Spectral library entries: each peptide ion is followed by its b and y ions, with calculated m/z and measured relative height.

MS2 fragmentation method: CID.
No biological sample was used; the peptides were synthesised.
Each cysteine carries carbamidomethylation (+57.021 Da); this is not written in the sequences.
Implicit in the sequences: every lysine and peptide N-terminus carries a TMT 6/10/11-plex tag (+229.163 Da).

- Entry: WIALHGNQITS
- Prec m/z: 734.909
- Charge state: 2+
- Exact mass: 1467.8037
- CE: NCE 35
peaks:
416.250 3% [b1] / 425.760 3% [b5^2] / 454.271 2% [b6^2]
511.293 12% [b7^2] / 529.334 3% [b2] / 562.283 2% [y5]
575.322 44% [b8^2] / 600.371 7% [b3] / 631.864 100% [b9^2]
682.388 28% [b10^2] / 713.455 17% [b4] / 756.363 7% [y7]
850.514 16% [b5] / 869.448 2% [y8] / 907.535 3% [b6]
940.485 3% [y9] / 1021.578 4% [b7] / 1053.569 1% [y10]
END

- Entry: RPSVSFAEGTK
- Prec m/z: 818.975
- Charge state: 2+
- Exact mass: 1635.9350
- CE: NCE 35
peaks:
376.276 43% [y1] / 386.271 35% [b1] / 477.323 11% [y2]
483.324 2% [b2] / 487.785 5% [b7^2] / 534.345 73% [y3]
552.306 7% [b8^2] / 570.356 2% [b3] / 577.816 1% [y9^2]
580.817 2% [b9^2] / 626.343 3% [y10^2] / 631.341 1% [b10^2]
663.387 16% [y4] / 669.424 6% [b4] / 734.425 16% [y5]
756.457 5% [b5] / 881.493 8% [y6] / 903.525 5% [b6]
968.525 18% [y7] / 974.562 14% [b7] / 1067.593 7% [y8]
1103.605 58% [b8] / 1160.626 5% [b9] / 1251.678 100% [y10]
1261.674 16% [b10]
END

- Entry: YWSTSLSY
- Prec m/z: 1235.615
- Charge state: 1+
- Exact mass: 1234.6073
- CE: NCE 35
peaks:
393.234 8% [b1] / 570.277 3% [y5] / 579.313 18% [b2]
657.309 1% [y6] / 666.345 15% [b3] / 767.393 22% [b4]
843.388 2% [y7] / 854.425 52% [b5] / 967.509 60% [b6]
1054.541 100% [b7]
END

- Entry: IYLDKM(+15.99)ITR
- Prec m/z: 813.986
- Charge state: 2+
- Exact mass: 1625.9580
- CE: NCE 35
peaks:
276.167 1% [y2] / 343.254 9% [b1] / 389.251 2% [y3]
447.276 14% [y5^2] / 504.789 1% [y6^2] / 506.318 6% [b2]
619.402 6% [b3] / 642.863 2% [y8^2] / 676.407 1% [b7^2]
726.930 5% [b8^2] / 734.429 100% [b4] / 893.544 50% [y5]
1008.571 4% [y6] / 1091.687 3% [b5] / 1121.655 4% [y7]
1284.718 10% [y8] / 1351.806 2% [b7] / 1452.854 5% [b8]
END